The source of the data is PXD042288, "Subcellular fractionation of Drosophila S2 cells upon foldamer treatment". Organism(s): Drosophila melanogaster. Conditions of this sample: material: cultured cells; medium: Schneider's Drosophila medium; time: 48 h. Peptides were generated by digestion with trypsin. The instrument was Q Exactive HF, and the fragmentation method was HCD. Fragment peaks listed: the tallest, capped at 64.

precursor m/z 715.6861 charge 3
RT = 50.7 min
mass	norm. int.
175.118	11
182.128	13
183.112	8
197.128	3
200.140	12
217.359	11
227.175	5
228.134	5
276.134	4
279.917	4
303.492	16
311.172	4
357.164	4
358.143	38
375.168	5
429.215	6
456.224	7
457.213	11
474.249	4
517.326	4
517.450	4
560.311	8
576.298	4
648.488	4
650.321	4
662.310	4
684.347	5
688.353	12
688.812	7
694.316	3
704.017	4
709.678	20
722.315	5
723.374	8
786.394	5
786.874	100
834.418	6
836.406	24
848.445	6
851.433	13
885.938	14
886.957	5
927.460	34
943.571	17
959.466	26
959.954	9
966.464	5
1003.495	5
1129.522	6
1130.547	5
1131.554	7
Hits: none found
Observed mass: 2144.036 Da